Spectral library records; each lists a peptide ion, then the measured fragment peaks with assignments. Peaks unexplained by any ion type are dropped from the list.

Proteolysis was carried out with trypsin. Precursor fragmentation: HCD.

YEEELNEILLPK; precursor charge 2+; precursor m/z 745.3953
199.181 55 int(IL-CO)
215.140 51 int(EL-CO)
216.098 49 int(NE-CO)
226.156 97 y2-H2O
227.177 61 int(IL)
231.099 52 int(EE-CO)
241.083 102 int(EE-H2O)
243.134 47 int(EL)
244.093 76 int(NE)
244.166 999 y2
259.092 166 int(EE)
265.119 739 a2
293.114 618 b2
357.179 203 int(ELN)
357.250 240 y3
370.124 45 int(EEE-H2O)
372.176 53 int(EEL)
388.139 45 int(EEE)
404.153 44 b3-H2O
422.156 126 b3
470.326 131 y4
551.195 61 b4
599.346 108 y10++
826.507 220 y7
907.359 43 b7
939.594 178 y8
1068.628 83 y9
1197.669 262 y10
Posterior probability: 99%